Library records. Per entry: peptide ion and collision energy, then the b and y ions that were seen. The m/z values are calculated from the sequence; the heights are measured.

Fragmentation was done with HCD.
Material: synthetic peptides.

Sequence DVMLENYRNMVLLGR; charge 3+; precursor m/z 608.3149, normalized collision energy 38
1. 175.119 = 320 [y1+]
2. 215.103 = 509 [b2+]
3. 232.140 = 140 [y2+]
4. 345.224 = 130 [y3+]
5. 346.143 = 120 [b3+]
6. 458.309 = 250 [y4+]
7. 479.784 = 40 [y8++]
8. 557.377 = 140 [y5+]
9. 561.316 = 80 [y9++]
10. 618.338 = 370 [y10++]
11. 682.859 = 569 [y11++]
12. 688.417 = 80 [y6+]
13. 739.401 = 799 [y12++]
14. 796.402 = 70 [b13++]
15. 802.460 = 170 [y7+]
16. 804.921 = 999 [y13++]
17. 1135.520 = 30 [b9+]

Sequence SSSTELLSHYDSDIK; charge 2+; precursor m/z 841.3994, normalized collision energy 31
1. 147.113 = 400 [y1+]
2. 175.071 = 120 [b2+]
3. 260.197 = 649 [y2+]
4. 262.103 = 20 [b3+]
5. 363.151 = 50 [b4+]
6. 375.224 = 40 [y3+]
7. 462.256 = 230 [y4+]
8. 482.722 = 30 [y8++]
9. 492.194 = 150 [b5+]
10. 539.264 = 30 [y9++]
11. 577.283 = 240 [y5+]
12. 595.806 = 70 [y10++]
13. 605.278 = 150 [b6+]
14. 660.328 = 70 [y11++]
15. 710.851 = 110 [y12++]
16. 718.362 = 50 [b7+]
17. 740.346 = 290 [y6+]
18. 754.367 = 150 [y13++]
19. 797.883 = 50 [y14++]
20. 805.394 = 20 [b8+]
21. 877.405 = 370 [y7+]
22. 942.453 = 70 [b9+]
23. 964.437 = 999 [y8+]
24. 1077.521 = 659 [y9+]
25. 1105.516 = 80 [b10+]
26. 1190.605 = 370 [y10+]
27. 1220.543 = 130 [b11+]
28. 1307.575 = 20 [b12+]
29. 1319.648 = 180 [y11+]
30. 1420.695 = 70 [y12+]
31. 1422.602 = 549 [b13+]
32. 1507.728 = 80 [y13+]
33. 1535.686 = 110 [b14+]

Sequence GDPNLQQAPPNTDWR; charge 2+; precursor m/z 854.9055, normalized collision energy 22
1. 361.198 = 103 [y2+]
2. 497.235 = 138 [b5+]
3. 625.294 = 103 [b6+]
4. 753.353 = 138 [b7+]
5. 768.881 = 344 [y13++]
6. 788.369 = 69 [y6+]
7. 824.390 = 620 [b8+]
8. 826.395 = 34 [y14++]
9. 885.421 = 999 [y7+]
10. 956.458 = 241 [y8+]
11. 1084.517 = 138 [y9+]
12. 1212.576 = 103 [y10+]

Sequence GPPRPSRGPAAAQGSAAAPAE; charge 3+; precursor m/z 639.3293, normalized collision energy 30
1. 148.060 = 30 [y1+]
2. 219.098 = 40 [y2+]
3. 316.150 = 440 [y3+]
4. 387.187 = 30 [y4+]
5. 694.363 = 20 [b15++]
6. 729.882 = 90 [b16++]
7. 765.400 = 210 [b17++]
8. 800.919 = 999 [b18++]
9. 884.964 = 50 [b20++]

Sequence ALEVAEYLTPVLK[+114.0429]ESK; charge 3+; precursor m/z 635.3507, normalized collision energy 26
1. 147.113 = 20 [y1+]
2. 185.128 = 500 [b2+]
3. 234.145 = 50 [y2+]
4. 314.171 = 290 [b3+]
5. 359.708 = 20 [y5++]
6. 363.187 = 50 [y3+]
7. 413.239 = 100 [b4+]
8. 457.769 = 529 [y7++]
9. 484.277 = 50 [b5+]
10. 508.293 = 170 [y8++]
11. 564.835 = 30 [y9++]
12. 605.325 = 90 [y4+]
13. 613.319 = 60 [b6+]
14. 646.366 = 100 [y10++]
15. 710.888 = 110 [y11++]
16. 718.409 = 120 [y5+]
17. 746.406 = 340 [y12++]
18. 776.383 = 140 [b7+]
19. 795.940 = 300 [y13++]
20. 817.478 = 50 [y6+]
21. 860.462 = 659 [y14++]
22. 889.467 = 110 [b8+]
23. 914.531 = 999 [y7+]
24. 917.004 = 30 [y15++]
25. 990.514 = 40 [b9+]
26. 1015.578 = 410 [y8+]
27. 1128.662 = 150 [y9+]
28. 1291.726 = 80 [y10+]
29. 1420.768 = 20 [y11+]

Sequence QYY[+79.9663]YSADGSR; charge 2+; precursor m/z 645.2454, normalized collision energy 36
1. 175.119 = 230 [y1+]
2. 262.151 = 50 [y2+]
3. 292.129 = 50 [b2+]
4. 319.172 = 999 [y3+]
5. 434.199 = 190 [y4+]
6. 499.684 = 120 [y8++]
7. 505.237 = 220 [y5+]
8. 592.269 = 799 [y6+]
9. 755.332 = 100 [y7+]
10. 998.362 = 500 [y8+]
11. 1161.425 = 70 [y9+]

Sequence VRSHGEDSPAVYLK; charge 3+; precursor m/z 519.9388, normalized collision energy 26
1. 147.113 = 320 [y1+]
2. 240.638 = 160 [b4++]
3. 256.177 = 10 [b2+]
4. 260.197 = 180 [y2+]
5. 269.148 = 190 [b5++]
6. 333.670 = 659 [b6++]
7. 345.713 = 559 [y6++]
8. 389.229 = 90 [y7++]
9. 391.183 = 999 [b7++]
10. 423.260 = 190 [y3+]
11. 434.699 = 859 [b8++]
12. 480.268 = 290 [b4+]
13. 483.225 = 100 [b9++]
14. 511.264 = 10 [y9++]
15. 518.744 = 719 [b10++]
16. 522.329 = 100 [y4+]
17. 537.289 = 70 [b5+]
18. 539.774 = 10 [y10++]
19. 568.278 = 899 [b11++]
20. 593.366 = 170 [y5+]
21. 649.810 = 460 [b12++]
22. 651.820 = 220 [y12++]
23. 666.332 = 60 [b6+]
24. 690.419 = 729 [y6+]
25. 706.352 = 70 [b13++]
26. 729.870 = 10 [y13++]
27. 777.451 = 290 [y7+]
28. 781.359 = 110 [b7+]
29. 868.391 = 190 [b8+]
30. 892.477 = 350 [y8+]
31. 1021.520 = 40 [y9+]
32. 1036.481 = 50 [b10+]
33. 1078.542 = 70 [y10+]
34. 1135.549 = 80 [b11+]
35. 1298.612 = 30 [b12+]

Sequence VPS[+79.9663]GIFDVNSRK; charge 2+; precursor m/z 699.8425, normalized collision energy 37
1. 147.113 = 370 [y1+]
2. 197.128 = 210 [b2+]
3. 390.246 = 80 [y3+]
4. 433.230 = 210 [y7++]
5. 504.289 = 280 [y4+]
6. 603.357 = 629 [y5+]
7. 718.384 = 420 [y6+]
8. 865.453 = 999 [y7+]
9. 978.537 = 70 [y8+]
10. 1035.558 = 260 [y9+]

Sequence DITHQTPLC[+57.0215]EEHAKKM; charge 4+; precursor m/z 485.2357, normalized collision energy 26
1. 150.058 = 20 [y1+]
2. 229.118 = 90 [b2+]
3. 278.153 = 40 [y2+]
4. 348.669 = 30 [b6++]
5. 372.197 = 10 [y6++]
6. 397.196 = 20 [b7++]
7. 406.248 = 10 [y3+]
8. 414.870 = 150 [y10+++]
9. 436.718 = 10 [y7++]
10. 477.285 = 10 [y4+]
11. 516.734 = 220 [y8++]
12. 536.926 = 50 [y13+++]
13. 570.608 = 999 [y14+++]
14. 573.276 = 90 [y9++]
15. 595.283 = 40 [b5+]
16. 608.303 = 20 [y15+++]
17. 614.344 = 10 [y5+]
18. 621.802 = 440 [y10++]
19. 672.326 = 40 [y11++]
20. 696.331 = 70 [b6+]
21. 736.355 = 60 [y12++]

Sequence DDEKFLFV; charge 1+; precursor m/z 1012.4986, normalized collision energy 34
1. 231.061 = 240 [b2+]
2. 265.155 = 110 [y2+]
3. 360.104 = 340 [b3+]
4. 488.199 = 320 [b4+]
5. 635.267 = 999 [b5+]
6. 653.402 = 50 [y5+]
7. 748.351 = 440 [b6+]
8. 895.420 = 80 [b7+]

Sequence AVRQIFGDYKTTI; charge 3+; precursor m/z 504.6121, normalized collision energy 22
1. 132.102 = 270 [y1+]
2. 171.113 = 90 [b2+]
3. 228.140 = 50 [b4++]
4. 233.150 = 50 [y2+]
5. 284.682 = 280 [b5++]
6. 313.181 = 70 [y5++]
7. 327.214 = 30 [b3+]
8. 334.197 = 20 [y3+]
9. 358.216 = 360 [b6++]
10. 370.695 = 70 [y6++]
11. 386.727 = 80 [b7++]
12. 399.206 = 130 [y7++]
13. 444.240 = 140 [b8++]
14. 455.272 = 240 [b4+]
15. 462.292 = 150 [y4+]
16. 472.740 = 320 [y8++]
17. 568.357 = 999 [b5+]
18. 589.819 = 10 [b10++]
19. 625.356 = 280 [y5+]
20. 640.343 = 70 [b11++]
21. 671.362 = 210 [y11++]
22. 690.867 = 280 [b12++]
23. 715.425 = 170 [b6+]
24. 720.896 = 20 [y12++]
25. 740.383 = 170 [y6+]
26. 772.446 = 50 [b7+]
27. 797.404 = 909 [y7+]
28. 887.473 = 40 [b8+]
29. 944.472 = 190 [y8+]
30. 1050.537 = 20 [b9+]

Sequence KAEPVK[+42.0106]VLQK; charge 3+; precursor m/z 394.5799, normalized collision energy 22
1. 147.113 = 270 [y1+]
2. 200.139 = 20 [b2+]
3. 244.166 = 110 [y4++]
4. 275.171 = 160 [y2+]
5. 329.182 = 240 [b3+]
6. 329.218 = 120 [y5++]
7. 348.208 = 330 [b6++]
8. 378.753 = 70 [y6++]
9. 388.255 = 460 [y3+]
10. 397.742 = 60 [b7++]
11. 426.235 = 500 [b4+]
12. 487.324 = 999 [y4+]
13. 518.313 = 90 [b9++]
14. 525.303 = 350 [b5+]
15. 527.319 = 250 [y9++]
16. 657.429 = 679 [y5+]
17. 695.409 = 190 [b6+]
18. 794.477 = 110 [b7+]
19. 907.561 = 20 [b8+]

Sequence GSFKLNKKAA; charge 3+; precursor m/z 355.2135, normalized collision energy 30
1. 145.061 = 370 [b2+]
2. 145.097 = 40 [y3++]
3. 161.092 = 280 [y2+]
4. 266.166 = 80 [y5++]
5. 289.187 = 350 [y3+]
6. 322.708 = 100 [y6++]
7. 386.756 = 979 [y7++]
8. 417.282 = 220 [y4+]
9. 452.274 = 110 [b8++]
10. 460.290 = 999 [y8++]
11. 503.806 = 110 [y9++]
12. 531.325 = 290 [y5+]
13. 644.409 = 480 [y6+]
14. 772.504 = 80 [y7+]

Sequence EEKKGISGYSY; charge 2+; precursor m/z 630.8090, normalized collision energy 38
1. 182.081 = 999 [y1+]
2. 259.092 = 30 [b2+]
3. 269.113 = 799 [y2+]
4. 515.282 = 30 [b4+]
5. 540.272 = 20 [b10++]
6. 566.288 = 20 [y10++]
7. 572.304 = 50 [b5+]
8. 685.388 = 30 [b6+]
9. 772.420 = 20 [b7+]
10. 829.441 = 30 [b8+]
11. 874.430 = 40 [y8+]
12. 992.505 = 40 [b9+]
13. 1002.525 = 40 [y9+]
14. 1079.537 = 20 [b10+]